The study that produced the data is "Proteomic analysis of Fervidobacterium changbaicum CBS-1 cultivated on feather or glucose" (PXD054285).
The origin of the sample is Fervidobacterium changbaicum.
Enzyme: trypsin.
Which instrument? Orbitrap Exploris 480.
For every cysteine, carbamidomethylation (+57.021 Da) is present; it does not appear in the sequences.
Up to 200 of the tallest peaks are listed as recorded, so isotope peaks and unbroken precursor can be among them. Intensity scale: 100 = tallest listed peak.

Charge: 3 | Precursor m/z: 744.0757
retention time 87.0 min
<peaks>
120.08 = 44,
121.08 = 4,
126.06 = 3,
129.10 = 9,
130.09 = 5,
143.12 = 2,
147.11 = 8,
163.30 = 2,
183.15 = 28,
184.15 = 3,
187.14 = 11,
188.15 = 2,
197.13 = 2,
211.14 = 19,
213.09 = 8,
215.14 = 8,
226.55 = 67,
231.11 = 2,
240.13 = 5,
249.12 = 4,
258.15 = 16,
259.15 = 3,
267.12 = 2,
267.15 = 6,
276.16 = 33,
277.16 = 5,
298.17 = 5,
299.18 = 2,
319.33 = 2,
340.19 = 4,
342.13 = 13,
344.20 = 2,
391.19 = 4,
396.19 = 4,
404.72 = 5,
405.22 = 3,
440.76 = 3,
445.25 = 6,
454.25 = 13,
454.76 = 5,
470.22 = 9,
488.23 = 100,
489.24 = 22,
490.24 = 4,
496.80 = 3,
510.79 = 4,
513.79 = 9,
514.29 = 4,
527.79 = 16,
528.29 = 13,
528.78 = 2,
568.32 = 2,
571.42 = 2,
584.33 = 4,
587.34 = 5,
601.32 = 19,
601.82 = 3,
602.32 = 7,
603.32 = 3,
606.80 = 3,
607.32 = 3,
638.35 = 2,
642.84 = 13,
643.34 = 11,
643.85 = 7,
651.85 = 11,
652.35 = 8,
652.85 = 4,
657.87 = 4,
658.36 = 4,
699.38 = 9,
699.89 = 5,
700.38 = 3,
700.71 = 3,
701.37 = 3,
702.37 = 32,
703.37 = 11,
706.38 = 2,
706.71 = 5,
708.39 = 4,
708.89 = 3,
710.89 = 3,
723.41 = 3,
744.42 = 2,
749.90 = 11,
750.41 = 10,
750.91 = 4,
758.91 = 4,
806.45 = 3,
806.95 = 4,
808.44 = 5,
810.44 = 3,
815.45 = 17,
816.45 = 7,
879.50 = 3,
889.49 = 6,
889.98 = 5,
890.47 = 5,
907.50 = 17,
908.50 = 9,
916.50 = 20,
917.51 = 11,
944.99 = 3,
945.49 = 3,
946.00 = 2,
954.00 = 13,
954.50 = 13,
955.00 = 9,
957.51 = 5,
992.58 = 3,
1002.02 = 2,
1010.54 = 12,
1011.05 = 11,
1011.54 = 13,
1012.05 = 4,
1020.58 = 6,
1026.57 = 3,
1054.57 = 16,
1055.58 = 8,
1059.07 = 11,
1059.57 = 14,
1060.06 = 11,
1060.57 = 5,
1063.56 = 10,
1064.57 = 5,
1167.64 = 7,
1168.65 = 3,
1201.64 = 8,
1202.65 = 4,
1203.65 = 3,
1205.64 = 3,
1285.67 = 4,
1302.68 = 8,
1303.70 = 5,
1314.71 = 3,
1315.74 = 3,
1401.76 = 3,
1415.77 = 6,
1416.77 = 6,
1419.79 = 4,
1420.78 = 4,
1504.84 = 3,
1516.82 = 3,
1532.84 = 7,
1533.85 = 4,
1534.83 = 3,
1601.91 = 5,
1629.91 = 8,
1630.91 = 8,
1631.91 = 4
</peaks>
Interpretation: IPLENRPTVFFTITIPDEK
Confidence: 0.99
Monoisotopic mass: 2229.2045 Da | Intensity explained: 59% | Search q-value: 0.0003 | Observed mass: 2229.205 Da | Order not fixed by the main ion series: N5-R6, P7-V9
Matched peaks: 120.08 is immonium F, 121.08 is immonium F 13C, 129.10 is y1-H2O, 130.09 is y1-NH3, 147.11 is y1, 183.15 is a2, 184.15 is a2 13C, 187.14 is TI-CO internal, 188.15 is TI-CO internal 13C, 197.13 is TI-H2O internal, 211.14 is b2, 213.09 is PD internal, 215.14 is TI internal, 231.11 is FT-H2O internal, 249.12 is FT internal, 258.15 is y2-H2O, 259.15 is y2-H2O 13C, 276.16 is y2, 277.16 is y2 13C, 298.17 is PTV internal, 299.18 is PTV internal 13C, 340.19 is PLE internal, 342.13 is PDE internal, 391.19 is y3, 396.19 is FFT internal, 445.25 is PTVF internal, 470.22 is y4-H2O, 488.23 is y4, 489.24 is y4 13C, 490.24 is y4 13C2, 510.79 is b9^2, 584.33 is b10^2, 601.32 is y5, 602.32 is y5 13C, 657.87 is b11^2, 699.38 is b12-H2O^2, 699.89 is b12-H2O^2 13C, 702.37 is y6, 703.37 is y6 13C, 706.38 is b6-NH3, 708.39 is b12^2, 708.89 is b12^2 13C, 723.41 is b6, 806.45 is b14-H2O^2, 806.95 is b14-H2O^2 13C, 815.45 is y7, 816.45 is y7 13C, 889.49 is y15^2, 916.50 is y8, 917.51 is y8 13C, 944.99 is y16-H2O^2, 945.49 is y16-H2O^2 13C, 954.00 is y16^2, 954.50 is y16^2 13C, 955.00 is y16^2 13C2, 1002.02 is y17-NH3^2, 1010.54 is y17^2, 1020.58 is b9, 1059.07 is y18^2, 1059.57 is y18^2 13C, 1063.56 is y9, 1064.57 is y9 13C, 1167.64 is b10, 1168.65 is b10 13C, 1314.71 is b11, 1415.77 is b12, 1416.77 is b12 13C, 1601.91 is a14, 1629.91 is b14, 1630.91 is b14 13C, 1631.91 is b14 13C2